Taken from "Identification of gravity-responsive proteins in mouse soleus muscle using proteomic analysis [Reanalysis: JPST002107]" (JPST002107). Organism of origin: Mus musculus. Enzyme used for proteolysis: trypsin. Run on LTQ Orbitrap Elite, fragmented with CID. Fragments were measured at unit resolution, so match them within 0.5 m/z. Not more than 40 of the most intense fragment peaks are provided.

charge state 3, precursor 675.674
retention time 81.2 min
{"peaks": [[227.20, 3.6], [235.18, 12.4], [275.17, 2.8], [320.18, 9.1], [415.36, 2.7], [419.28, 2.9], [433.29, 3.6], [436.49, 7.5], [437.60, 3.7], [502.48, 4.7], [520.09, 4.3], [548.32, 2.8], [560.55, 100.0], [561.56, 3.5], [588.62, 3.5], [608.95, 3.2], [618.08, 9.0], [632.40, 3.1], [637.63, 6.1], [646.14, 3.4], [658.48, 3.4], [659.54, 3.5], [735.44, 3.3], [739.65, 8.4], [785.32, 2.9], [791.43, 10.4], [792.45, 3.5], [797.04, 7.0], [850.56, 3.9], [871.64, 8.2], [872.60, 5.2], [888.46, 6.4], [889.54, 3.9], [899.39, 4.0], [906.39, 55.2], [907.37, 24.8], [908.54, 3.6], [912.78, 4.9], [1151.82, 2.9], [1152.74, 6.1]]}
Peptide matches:
1) DGFIDKN[Deamidated]DLRDTFAALGR (confidence 0.90)
PTMs: deamidation on N7
Elemental formula: C88H137N25O30
Calculated monoisotopic mass: 2023.9963 Da
Matched intensity: 69%
Bonds covered: 7 of 17
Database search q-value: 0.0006
Protein match: Myosin regulatory light chain 2, ventricular/cardiac muscle isoform (Myl2, P51667)
Protein positions: 41-58
Organism: Mus musculus
Observed mass: 2024.000 Da
Stretches of unproven order: D1-F3, K6-N7, L9-R10, T12-R18
Interpreted peaks:
560.55: y10++
906.39: b8
907.37: b8 13C
235.18: y5-H2O++
791.43: b7
320.18: b3
618.08: y11++
739.65: y13++
850.56: y8
433.29: b4
792.45: b7 13C
735.44: y7
608.95: y11-H2O++
548.32: b5